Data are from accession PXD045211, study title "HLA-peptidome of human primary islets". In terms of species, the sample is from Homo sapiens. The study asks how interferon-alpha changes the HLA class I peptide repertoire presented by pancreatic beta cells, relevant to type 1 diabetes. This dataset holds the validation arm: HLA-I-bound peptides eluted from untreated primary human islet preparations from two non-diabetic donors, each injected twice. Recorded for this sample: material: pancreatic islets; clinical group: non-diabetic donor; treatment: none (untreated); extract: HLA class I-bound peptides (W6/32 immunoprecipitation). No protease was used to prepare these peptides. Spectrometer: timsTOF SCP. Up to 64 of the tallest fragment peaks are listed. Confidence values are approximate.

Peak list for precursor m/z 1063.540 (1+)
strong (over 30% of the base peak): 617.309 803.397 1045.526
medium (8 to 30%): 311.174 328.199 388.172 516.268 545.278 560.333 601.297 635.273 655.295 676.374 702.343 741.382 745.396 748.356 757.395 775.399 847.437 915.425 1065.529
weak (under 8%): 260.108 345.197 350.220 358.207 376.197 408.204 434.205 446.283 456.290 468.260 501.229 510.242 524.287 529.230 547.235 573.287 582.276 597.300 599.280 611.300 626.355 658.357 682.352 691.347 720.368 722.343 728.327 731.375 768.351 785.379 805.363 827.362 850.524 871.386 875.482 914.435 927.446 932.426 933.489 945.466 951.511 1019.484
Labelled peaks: [(676.374, "y5"), (875.482, "y7 +AQ"), (260.108, "b3 +GMA"), (388.172, "b4 +Q"), (516.268, "b5 +K"), (617.309, "b6 +T"), (803.397, "b7 +W"), (932.426, "b8 +E"), (658.357, "y5-H2O"), (785.379, "b7-H2O"), (914.435, "b8-H2O"), (915.425, "b8-NH3"), (775.399, "a7"), (1045.526, "parent-H2O"), (328.199, "int AQK"), (358.207, "int QKT"), (545.278, "int KTWE")]
Best match: GMAQKTWEL (secure)
Chemical formula: C47H74N12O14S; Calculated mass: 1062.5168 Da; Share of listed intensity explained: 52%; Cleavages seen: 7 of 8; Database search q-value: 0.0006; Protein match: COP9 signalosome complex subunit 5 (COPS5, Q92905); Organism: Homo sapiens; Precursor neutral mass: 1062.533 Da; Residues the ladder does not order: G1-M2